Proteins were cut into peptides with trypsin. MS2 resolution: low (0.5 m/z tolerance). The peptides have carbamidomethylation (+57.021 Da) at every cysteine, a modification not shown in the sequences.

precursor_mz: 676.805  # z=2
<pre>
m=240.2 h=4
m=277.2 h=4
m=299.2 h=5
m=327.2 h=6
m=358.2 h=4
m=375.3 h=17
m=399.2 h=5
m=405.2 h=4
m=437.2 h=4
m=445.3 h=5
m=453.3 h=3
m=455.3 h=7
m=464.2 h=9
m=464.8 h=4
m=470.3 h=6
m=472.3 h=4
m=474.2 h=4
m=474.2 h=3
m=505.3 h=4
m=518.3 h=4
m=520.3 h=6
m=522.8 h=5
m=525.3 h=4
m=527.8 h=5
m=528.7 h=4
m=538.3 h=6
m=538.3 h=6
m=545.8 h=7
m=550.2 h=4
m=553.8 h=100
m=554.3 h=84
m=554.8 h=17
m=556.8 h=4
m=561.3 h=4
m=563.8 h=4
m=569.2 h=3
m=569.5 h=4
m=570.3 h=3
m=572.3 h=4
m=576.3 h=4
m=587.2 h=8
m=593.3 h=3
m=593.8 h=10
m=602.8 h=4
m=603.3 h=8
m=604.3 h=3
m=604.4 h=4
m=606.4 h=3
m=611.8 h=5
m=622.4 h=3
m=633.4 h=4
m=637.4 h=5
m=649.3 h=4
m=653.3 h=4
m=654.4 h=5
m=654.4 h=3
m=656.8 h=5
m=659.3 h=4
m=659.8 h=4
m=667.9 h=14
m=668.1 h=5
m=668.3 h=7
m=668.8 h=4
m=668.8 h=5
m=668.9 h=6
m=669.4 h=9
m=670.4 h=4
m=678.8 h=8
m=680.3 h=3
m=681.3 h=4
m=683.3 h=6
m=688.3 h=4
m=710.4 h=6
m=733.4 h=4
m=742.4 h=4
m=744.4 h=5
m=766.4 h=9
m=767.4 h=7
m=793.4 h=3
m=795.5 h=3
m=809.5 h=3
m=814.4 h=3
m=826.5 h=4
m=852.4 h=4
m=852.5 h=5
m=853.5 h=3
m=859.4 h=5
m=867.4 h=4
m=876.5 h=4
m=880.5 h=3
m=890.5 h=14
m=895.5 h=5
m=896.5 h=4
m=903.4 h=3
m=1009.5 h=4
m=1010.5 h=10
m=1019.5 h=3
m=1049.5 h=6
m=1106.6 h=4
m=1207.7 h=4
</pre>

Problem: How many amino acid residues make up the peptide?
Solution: 11 amino acid residues.

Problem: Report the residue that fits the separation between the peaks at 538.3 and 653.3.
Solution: With a residue mass of 115.0, aspartate (D) matches the gap of 115.0.

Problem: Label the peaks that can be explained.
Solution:
* 375.3 = y3+
* 538.3 = y4+
* 553.8 = y9++
* 569.2 = b5-H2O+
* 587.2 = b5+
* 653.3 = y5+
* 667.9 = p-H2O++
* 683.3 = b6-NH3+
* 766.4 = y6+
* 895.5 = y7+
* 1009.5 = y8+
* 1106.6 = y9+

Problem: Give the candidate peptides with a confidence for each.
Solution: MDPNEIDYVEK (99%)

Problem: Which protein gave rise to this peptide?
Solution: Transcription initiation factor TFIID subunit 7 (TAF7, Q05021), residues 281 to 291.

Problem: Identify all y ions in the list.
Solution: y3, y4, y5, y6, y7, y8 and y9.

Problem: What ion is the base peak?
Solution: That's y9++ at m/z 553.8, in other words the last 9 residues (PNEIDYVEK), charge 2+.

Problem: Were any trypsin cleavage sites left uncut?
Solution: No missed sites.